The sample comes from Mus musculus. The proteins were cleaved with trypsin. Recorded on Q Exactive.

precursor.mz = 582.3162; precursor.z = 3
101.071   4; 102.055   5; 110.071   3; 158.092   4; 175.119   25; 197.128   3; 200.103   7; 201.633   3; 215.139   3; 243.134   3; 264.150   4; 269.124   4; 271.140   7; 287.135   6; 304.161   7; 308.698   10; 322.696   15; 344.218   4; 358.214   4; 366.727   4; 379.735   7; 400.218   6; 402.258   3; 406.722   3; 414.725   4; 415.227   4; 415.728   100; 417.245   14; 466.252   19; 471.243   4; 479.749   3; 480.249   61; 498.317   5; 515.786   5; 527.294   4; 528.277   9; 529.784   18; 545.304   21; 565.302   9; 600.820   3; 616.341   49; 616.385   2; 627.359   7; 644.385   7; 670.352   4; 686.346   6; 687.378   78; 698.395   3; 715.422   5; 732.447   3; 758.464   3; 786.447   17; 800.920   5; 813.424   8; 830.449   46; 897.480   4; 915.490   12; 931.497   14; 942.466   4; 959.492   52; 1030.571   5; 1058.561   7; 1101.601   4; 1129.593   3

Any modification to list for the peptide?
Yes. Present: an iTRAQ 4-plex tag on the N-terminus.

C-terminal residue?
Arginine (R)

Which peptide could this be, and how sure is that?
[+144.1021]-TRLEADEVAAQLER
Est. probability: 99%
Competing matches: -

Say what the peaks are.
415.728 = b6 2+, 687.378 = y6, 480.249 = b7 2+, 959.492 = b7, 616.341 = y5, 830.449 = b6, 175.119 = y1, 545.304 = y4, 529.784 = b8 2+, 786.447 = y7, 322.696 = b4 2+, 931.497 = a7, 417.245 = y3, 915.490 = y8, 565.302 = b9 2+, 528.277 = y4-NH3, 813.424 = b6-NH3, 200.103 = AQ internal, 644.385 = b4, 271.140 = AAQ internal, 627.359 = b4-NH3, 1058.561 = b8, 304.161 = y2, 400.218 = y3-NH3, 287.135 = y2-NH3, 102.055 = imm(E), 1030.571 = a8, 498.317 = b3-NH3, 715.422 = b5, 358.214 = b5 2+, 670.352 = y6-NH3, 101.071 = imm(Q), 527.294 = y4-H2O, 471.243 = b7-H2O 2+, 1101.601 = a9, 942.466 = b7-NH3, 897.480 = y8-H2O, 264.150 = y4-H2O 2+, 158.092 = y1-NH3, 201.633 = b2 2+, 1129.593 = b9, 600.820 = b10 2+, 243.134 = LE internal, 698.395 = b5-NH3, 406.722 = b6-H2O 2+, 402.258 = b2, 215.139 = LE-CO internal

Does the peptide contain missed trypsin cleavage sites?
Total missed: 1 (after R2).

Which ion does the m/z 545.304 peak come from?
The ion observed at m/z 545.304 is y4. It represents the last 4 residues (QLER), charge 1+.

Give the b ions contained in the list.
b2, b4, b5, b6, b7, b8, b9 and b10.